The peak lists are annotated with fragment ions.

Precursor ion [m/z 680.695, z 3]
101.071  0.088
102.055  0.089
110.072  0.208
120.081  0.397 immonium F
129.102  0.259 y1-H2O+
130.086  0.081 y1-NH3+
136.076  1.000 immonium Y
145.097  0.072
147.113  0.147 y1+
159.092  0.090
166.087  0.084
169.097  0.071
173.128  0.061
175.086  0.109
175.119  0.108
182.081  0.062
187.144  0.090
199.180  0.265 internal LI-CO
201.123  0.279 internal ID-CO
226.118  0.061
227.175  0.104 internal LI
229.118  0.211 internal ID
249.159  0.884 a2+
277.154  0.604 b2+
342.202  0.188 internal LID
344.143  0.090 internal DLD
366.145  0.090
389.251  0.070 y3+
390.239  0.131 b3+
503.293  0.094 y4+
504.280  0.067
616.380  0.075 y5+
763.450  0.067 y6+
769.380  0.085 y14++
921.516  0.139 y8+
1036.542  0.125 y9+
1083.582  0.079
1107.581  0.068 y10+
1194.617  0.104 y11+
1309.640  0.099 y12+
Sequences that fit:
#1 LYLIDLDSAN[+0.9840]GTFLNNKK - firm, 99%
Modifications: deamidation on N10
Explained intensity: 80%
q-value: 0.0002
Source protein: RE68879p (Dmel\CG17168, Q9W5Q1)

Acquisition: Source organism: Drosophila melanogaster. Cleavage enzyme: trypsin. MS/MS on Q Exactive, fragmentation by HCD.